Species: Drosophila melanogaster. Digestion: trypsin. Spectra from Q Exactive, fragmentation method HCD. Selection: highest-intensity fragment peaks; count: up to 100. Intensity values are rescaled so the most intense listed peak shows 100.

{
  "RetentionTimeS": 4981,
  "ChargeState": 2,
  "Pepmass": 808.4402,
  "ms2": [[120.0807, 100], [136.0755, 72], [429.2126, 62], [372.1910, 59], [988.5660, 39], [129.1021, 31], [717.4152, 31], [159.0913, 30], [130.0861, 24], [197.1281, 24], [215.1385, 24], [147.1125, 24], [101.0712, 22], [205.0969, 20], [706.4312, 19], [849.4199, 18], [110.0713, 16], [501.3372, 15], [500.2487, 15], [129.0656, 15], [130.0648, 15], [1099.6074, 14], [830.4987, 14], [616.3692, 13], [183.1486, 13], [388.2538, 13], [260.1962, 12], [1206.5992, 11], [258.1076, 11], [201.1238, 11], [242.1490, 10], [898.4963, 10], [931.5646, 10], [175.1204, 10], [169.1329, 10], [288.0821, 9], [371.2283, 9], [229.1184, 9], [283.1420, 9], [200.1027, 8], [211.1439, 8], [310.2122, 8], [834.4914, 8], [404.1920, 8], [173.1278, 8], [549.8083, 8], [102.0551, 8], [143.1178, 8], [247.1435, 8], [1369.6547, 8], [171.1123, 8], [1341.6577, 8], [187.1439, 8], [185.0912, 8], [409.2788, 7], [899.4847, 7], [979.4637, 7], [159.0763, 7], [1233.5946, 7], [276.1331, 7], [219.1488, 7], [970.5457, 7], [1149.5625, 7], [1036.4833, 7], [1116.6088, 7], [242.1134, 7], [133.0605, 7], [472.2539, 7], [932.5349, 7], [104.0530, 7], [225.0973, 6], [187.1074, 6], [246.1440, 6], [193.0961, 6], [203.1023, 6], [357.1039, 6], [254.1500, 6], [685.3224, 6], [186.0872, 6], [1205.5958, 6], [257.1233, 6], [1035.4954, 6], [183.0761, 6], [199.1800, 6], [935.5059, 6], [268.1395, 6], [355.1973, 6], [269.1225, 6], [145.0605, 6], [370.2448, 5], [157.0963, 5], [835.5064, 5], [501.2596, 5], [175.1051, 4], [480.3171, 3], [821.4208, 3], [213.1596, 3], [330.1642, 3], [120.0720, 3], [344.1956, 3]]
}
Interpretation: [-17.0265]-QIFGAQGTITDLQLK, near certain
Theoretical neutral mass: 1614.8617 Da | Observed mass: 1614.866 Da | Order not shown by the fragments: Q1-F3
Annotation: 147.1125 [y1 +K] | 260.1962 [y2 +L] | 388.2538 [y3 +Q] | 501.3372 [y4 +L] | 616.3692 [y5 +D] | 717.4152 [y6 +T] | 830.4987 [y7 +I] | 988.5660 [y9 +GT] | 1116.6088 [y10 +Q] | 372.1910 [b3 +[-17.0265]-QIF] | 429.2126 [b4 +G] | 500.2487 [b5 +A] | 685.3224 [b7 +QG] | 129.1021 [y1-H2O] | 130.0861 [y1-NH3] | 370.2448 [y3-H2O] | 371.2283 [y3-NH3] | 970.5457 [y9-H2O] | 1099.6074 [y10-NH3] | 549.8083 [y10-H2O(2+)] | 197.1281 [a2] | 344.1956 [a3] | 472.2539 [a5] | 257.1233 [int. GAQ] | 276.1331 [int. FGA] | 330.1642 [int. ITD] | 404.1920 [int. FGAQ] | 101.0712 [immonium Q] | 120.0807 [immonium F]